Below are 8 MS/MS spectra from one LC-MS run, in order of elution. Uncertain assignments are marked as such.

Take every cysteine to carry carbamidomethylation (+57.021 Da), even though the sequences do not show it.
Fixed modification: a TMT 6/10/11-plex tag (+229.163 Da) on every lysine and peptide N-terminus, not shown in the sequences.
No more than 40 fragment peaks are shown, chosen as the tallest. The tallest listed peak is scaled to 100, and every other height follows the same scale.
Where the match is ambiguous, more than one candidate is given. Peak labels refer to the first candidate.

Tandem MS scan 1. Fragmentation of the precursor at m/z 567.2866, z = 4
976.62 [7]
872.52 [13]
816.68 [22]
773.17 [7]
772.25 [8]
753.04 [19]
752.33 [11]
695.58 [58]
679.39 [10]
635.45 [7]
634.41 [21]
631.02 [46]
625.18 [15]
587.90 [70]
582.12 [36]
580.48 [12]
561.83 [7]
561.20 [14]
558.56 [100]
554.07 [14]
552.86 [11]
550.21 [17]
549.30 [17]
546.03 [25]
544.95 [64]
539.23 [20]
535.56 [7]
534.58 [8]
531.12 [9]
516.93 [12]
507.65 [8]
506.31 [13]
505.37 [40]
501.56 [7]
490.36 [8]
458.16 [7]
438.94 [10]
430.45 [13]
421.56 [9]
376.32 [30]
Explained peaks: 376.32 (y1 +K); 505.37 (y2 +E); 634.41 (y3 +E); 438.94 (y5^2 +NQ); 554.07 (y7^2 +TE); 458.16 (b6^2); 580.48 (b8^2 +DE); 631.02 (b9^2 +T); 695.58 (b10^2 +E); 752.33 (b11^2 +N); 816.68 (b12^2 +Q); 506.31 (y2 13C); 635.45 (y3 13C)
Top hit: RVVDESDETENQEEK via the M+1 peak
Confidence: 99%
Calculated monoisotopic mass: 2264.1174 Da; Backbone bonds with an ion: 8 of 14; From protein: WD repeat and HMG-box DNA-binding protein 1 (WDHD1, O75717); Order taken from the database: R1-S6, D7-E8

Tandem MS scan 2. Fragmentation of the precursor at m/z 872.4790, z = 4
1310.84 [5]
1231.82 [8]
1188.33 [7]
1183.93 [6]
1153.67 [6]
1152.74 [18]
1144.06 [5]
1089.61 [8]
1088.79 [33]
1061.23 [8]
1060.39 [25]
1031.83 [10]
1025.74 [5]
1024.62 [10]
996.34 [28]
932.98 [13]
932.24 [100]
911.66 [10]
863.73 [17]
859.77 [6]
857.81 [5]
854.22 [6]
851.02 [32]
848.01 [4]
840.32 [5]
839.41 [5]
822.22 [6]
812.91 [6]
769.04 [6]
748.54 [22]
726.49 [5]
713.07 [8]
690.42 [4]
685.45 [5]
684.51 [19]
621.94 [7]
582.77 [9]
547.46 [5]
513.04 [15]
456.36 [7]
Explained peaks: 690.42 (y13^2); 932.24 (y18^2); 621.94 (y18^3); 996.34 (y19^2 +Q); 1031.83 (y20^2 +A); 1060.39 (y21^2 +G); 1088.79 (y22^2 +G); 1152.74 (y23^2 +Q); 769.04 (y23^3); 1188.33 (y24^2 +A); 1231.82 (y25^2 +S); 456.36 (b2 +IL); 726.49 (b5 +AAQ); 911.66 (b7 +GQ); 1024.62 (b8 +L); 513.04 (b8^2); 1310.84 (b11 +SAQ); 684.51 (b12^2 +G); 748.54 (b14^2 +GA); 1025.74 (b8 13C)
Top hit: ILAAQGQLSAQGGAQPSVEAPAAPRPTATQLTR via the M+1 peak
Confidence: 85%
Calculated monoisotopic mass: 3484.8953 Da; Backbone bonds with an ion: 12 of 32; From protein: Mitochondrial glutamate carrier 1 (SLC25A22, Q9H936); Order taken from the database: I1-L2, A3-Q5, G6-Q7, P16-A20, P21-R33

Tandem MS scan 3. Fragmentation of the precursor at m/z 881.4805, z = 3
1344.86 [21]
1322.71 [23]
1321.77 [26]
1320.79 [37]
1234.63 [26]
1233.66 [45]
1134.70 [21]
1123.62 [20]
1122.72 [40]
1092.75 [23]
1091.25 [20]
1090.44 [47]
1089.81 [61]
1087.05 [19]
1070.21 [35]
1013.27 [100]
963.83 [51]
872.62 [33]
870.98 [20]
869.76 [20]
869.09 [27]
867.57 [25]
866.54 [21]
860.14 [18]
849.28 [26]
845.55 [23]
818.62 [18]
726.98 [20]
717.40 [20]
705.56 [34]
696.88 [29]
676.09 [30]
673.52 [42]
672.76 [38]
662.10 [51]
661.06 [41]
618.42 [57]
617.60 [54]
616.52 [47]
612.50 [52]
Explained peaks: 618.42 (y3 +IEK); 717.40 (y4 +V); 845.55 (y5 +Q); 1233.66 (y8 +PYQ); 617.60 (y8^2); 1320.79 (y9 +S); 661.06 (y9^2); 866.54 (b6); 612.50 (b10^2); 662.10 (b11^2 +V); 705.56 (b12^2 +S); 963.83 (b16^2); 1013.27 (b17^2 +V); 1234.63 (y8 13C); 1321.77 (y9 13C)
Top hit: LGHVVMGN(deam)NAVSPYQQVIEK
Confidence: 45%
Close rivals: LGHVVMGNN(deam)AVSPYQQVIEK [40%]
From protein: Eukaryotic translation initiation factor 3 subunit E (EIF3E, P60228)

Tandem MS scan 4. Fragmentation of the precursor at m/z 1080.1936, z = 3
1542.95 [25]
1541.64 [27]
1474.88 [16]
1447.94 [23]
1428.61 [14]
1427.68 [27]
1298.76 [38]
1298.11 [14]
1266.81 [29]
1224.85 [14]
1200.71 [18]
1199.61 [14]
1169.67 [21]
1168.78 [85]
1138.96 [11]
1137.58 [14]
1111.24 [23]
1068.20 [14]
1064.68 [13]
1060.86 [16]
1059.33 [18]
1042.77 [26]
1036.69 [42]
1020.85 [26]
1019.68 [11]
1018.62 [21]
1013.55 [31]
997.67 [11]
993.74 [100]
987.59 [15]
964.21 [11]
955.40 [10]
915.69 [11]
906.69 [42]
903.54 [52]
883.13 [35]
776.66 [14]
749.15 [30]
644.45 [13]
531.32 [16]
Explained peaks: 903.54 (y6); 1018.62 (y7 +D); 749.15 (y11^2); 906.69 (y14^2 +LSD); 964.21 (y15^2 +D); 1020.85 (y16^2 +I); 1298.11 (y21^2); 1447.94 (y24^2 +GEL); 531.32 (b3 +DGE); 644.45 (b4 +L); 1199.61 (b9); 1427.68 (b11 +ID); 1111.24 (b18^2); 1168.78 (b19^2 +D); 1019.68 (y7 13C); 1428.61 (b11 13C)
Top hit: DGELPVEDDIDLSDVELDDLGKDEL + a sodium ion in place of a proton (+21.982 Da) (site open)
Confidence: 40%

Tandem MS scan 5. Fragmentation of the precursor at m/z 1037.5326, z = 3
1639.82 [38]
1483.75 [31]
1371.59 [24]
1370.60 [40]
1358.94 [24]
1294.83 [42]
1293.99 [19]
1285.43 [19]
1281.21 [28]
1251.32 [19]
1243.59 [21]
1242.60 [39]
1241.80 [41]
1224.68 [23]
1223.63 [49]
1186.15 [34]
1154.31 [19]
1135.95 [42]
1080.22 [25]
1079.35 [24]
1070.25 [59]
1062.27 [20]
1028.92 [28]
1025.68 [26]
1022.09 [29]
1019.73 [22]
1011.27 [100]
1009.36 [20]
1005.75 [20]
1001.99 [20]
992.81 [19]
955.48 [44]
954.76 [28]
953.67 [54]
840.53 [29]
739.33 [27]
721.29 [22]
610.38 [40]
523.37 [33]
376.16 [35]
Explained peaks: 376.16 (y1 +K); 523.37 (y2 +F); 610.38 (y3 +S); 739.33 (y4 +E); 840.53 (y5 +T); 953.67 (y6 +I); 1223.63 (b8); 1370.60 (b9 +F); 1483.75 (b10 +L); 1639.82 (b12 +GV); 1135.95 (b18^2); 1186.15 (b19^2 +T); 1293.99 (b21^2 +ES); 1005.75 (b16-18^2); 1070.25 (b17-18^2); 1241.80 (b20-18^2); 1358.94 (b22-18^2); 1079.35 (b17^2 or y17-17^2); 954.76 (y6 13C); 1224.68 (b8 13C); 1371.59 (b9 13C)
Top hit: SINDYNTWFLGVDTATEITESFK via the M+1 peak
Confidence: 90%
Calculated monoisotopic mass: 3108.5697 Da; Backbone bonds with an ion: 10 of 22; From protein: Intermembrane lipid transfer protein VPS13C (VPS13C, Q709C8); Order taken from the database: S1-W8, G11-V12, D13-E17

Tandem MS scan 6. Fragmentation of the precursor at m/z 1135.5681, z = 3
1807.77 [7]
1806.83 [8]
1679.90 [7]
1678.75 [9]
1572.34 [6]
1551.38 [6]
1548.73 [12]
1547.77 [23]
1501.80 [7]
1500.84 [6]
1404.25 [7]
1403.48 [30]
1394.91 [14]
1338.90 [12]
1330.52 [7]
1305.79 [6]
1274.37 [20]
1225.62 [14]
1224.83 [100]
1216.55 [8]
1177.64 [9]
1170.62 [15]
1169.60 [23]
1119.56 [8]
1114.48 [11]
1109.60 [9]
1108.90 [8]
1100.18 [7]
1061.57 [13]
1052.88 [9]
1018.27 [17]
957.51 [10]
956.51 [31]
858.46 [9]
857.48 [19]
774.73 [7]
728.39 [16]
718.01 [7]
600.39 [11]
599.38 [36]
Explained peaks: 599.38 (y5); 728.39 (y6 +E); 857.48 (y7 +E); 956.51 (y8 +V); 1169.60 (y10 +NV); 1114.48 (y19^2); 1177.64 (b8); 1305.79 (b9 +Q); 718.01 (b10^2 +E); 1547.77 (b11 +I); 1678.75 (b12 +M); 1806.83 (b13 +Q); 1018.27 (b15^2 +NN(deam)); 1224.83 (b19^2); 1403.48 (b22^2 +VEE); 1501.80 (b24^2 +PV); 1551.38 (b25^2 +V); 1109.60 (b17-18^2); 1394.91 (b22-18^2); 1216.55 (b19-18^2 or b19-17^2); 600.39 (y5 13C); 858.46 (y7 13C); 957.51 (y8 13C); 1170.62 (y10 13C); 1548.73 (b11 13C); 1679.90 (b12 13C); 1807.77 (b13 13C)
Top hit: AEELFNMLQEIMQNN(deam)SINVVEEPVVER
Confidence: 30%
Close rivals: AEELFNMLQEIMQN(deam)NSINVVEEPVVER [15%]; AEELFNMLQEIMQNNSIN(deam)VVEEPVVER [15%]; AEELFNMLQEIMQ(deam)NNSINVVEEPVVER [15%]

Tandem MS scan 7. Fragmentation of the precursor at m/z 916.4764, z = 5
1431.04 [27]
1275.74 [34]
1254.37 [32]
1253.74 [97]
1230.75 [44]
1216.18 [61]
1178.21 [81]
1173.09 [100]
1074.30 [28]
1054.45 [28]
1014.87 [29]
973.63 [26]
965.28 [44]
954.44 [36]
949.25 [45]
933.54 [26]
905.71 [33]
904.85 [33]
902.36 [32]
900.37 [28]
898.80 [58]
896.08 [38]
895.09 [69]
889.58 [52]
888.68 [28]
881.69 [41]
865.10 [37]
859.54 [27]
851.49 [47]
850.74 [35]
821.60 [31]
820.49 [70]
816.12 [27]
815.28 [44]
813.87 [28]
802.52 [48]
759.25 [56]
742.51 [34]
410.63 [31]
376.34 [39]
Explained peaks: 376.34 (y1 +K); 820.49 (y5); 933.54 (y6 +L); 859.54 (y13^2); 802.52 (b6); 889.58 (b7 +S); 1431.04 (b22^2); 821.60 (y5 13C)
Top hit: VFVGGLSPDTSEEQIKEYFGAFGEIENIELPMDTK via the M+1 peak
Confidence: 55%

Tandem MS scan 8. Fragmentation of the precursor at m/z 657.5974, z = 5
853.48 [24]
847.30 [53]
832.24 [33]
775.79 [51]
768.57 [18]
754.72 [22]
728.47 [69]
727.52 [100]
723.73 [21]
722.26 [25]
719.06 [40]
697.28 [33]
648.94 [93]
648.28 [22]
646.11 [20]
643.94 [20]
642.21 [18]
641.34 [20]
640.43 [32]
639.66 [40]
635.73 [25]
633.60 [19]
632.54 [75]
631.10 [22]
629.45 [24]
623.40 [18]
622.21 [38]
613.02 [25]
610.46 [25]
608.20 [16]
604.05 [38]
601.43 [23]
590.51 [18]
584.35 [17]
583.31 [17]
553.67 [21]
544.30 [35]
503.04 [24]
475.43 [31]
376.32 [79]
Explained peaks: 376.32 (y1 +K); 475.43 (y2 +V); 622.21 (y3 +F); 503.04 (y7^2); 632.54 (y10^2 +GTT); 727.52 (b5); 775.79 (b13^2); 832.24 (b14^2 +L); 610.46 (b4-18); 623.40 (y3 13C)
Top hit: VVLSVPAEVTVILLDIEGTTTPIAFVK via the M+1 peak
Confidence: 90%
Calculated monoisotopic mass: 3281.9508 Da; Backbone bonds with an ion: 8 of 26; From protein: Enolase-phosphatase E1 (ENOPH1, Q9UHY7); Order taken from the database: V1-V5, P6-L13, D15-E17, G18-T20, T21-A24

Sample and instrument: Sample organism: Homo sapiens. Digestion was done with trypsin. Fragmentation by CID; spectra measured on Orbitrap Fusion Lumos. Fragment masses are of low resolution, good to about 0.5 m/z.